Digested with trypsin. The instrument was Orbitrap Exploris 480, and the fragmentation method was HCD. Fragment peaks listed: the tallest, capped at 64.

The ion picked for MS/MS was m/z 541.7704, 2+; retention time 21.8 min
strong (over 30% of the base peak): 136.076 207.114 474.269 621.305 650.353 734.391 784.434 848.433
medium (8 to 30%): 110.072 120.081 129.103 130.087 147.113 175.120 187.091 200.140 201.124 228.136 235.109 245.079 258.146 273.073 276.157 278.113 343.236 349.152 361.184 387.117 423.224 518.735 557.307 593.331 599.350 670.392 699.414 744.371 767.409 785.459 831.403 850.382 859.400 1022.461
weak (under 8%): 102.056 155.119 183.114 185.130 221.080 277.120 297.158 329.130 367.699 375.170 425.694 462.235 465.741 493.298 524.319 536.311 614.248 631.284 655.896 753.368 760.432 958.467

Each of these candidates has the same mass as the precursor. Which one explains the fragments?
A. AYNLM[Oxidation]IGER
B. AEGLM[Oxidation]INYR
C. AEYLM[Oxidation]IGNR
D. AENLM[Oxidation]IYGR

(A)

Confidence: very high, 99%
Matched peaks: 175.120 is y1, 361.184 is y3, 474.269 is y4, 621.305 is y5, 734.391 is y6, 367.699 is y6++, 848.433 is y7, 235.109 is b2, 349.152 is b3, 462.235 is b4, 557.307 is y5-CH4SO, 670.392 is y6-CH4SO, 784.434 is y7-CH4SO, 831.403 is y7-NH3, 207.114 is a2, 200.140 is internal NL-CO, 228.136 is internal NL, 278.113 is internal YN, 375.170 is internal NLM[Oxidation], 102.056 is Imm-E, 136.076 is Imm-Y